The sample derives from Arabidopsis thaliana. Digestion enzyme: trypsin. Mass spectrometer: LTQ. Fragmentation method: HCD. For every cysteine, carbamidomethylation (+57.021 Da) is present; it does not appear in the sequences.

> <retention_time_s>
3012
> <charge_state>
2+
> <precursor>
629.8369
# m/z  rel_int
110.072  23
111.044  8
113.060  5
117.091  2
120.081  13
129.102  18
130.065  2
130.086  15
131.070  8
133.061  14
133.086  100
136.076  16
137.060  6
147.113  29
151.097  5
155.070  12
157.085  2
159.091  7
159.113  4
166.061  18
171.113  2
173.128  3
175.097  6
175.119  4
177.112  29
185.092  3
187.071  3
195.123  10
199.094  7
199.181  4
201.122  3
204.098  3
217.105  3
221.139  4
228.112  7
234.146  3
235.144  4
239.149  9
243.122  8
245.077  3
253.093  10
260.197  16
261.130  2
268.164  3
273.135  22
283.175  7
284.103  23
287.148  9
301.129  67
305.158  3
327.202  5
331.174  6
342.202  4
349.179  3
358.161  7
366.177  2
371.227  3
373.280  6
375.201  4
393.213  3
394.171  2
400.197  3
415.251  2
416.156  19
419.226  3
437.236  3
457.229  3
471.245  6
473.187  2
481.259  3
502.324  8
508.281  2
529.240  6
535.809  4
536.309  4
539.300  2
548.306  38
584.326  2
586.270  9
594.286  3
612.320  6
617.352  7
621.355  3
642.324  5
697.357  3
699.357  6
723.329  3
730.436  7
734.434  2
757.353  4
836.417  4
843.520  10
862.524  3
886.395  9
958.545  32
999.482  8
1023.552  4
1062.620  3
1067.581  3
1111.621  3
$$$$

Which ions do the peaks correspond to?
110.072 -> immonium H, 129.102 -> y1-H2O+, 130.086 -> y1-NH3+, 136.076 -> immonium Y, 147.113 -> y1+, 260.197 -> y2+, 273.135 -> a2+, 301.129 -> b2+, 342.202 -> int(DLI), 358.161 -> int(IDE), 366.177 -> int(HDL), 373.280 -> y3+, 416.156 -> b3+, 457.229 -> int(DLID), 471.245 -> int(LIDE), 502.324 -> y4+, 529.240 -> b4+, 539.300 -> y9-H2O++, 548.306 -> y9++, 617.352 -> y5+, 642.324 -> b5+, 730.436 -> y6+, 757.353 -> b6+, 843.520 -> y7+, 886.395 -> b7+, 958.545 -> y8+, 999.482 -> b8+

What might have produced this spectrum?
#1 YHDLIDELLK	good
#2 YHDLIDELIK	speculative
Leucine and isoleucine cannot be told apart here.

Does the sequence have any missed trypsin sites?
Zero.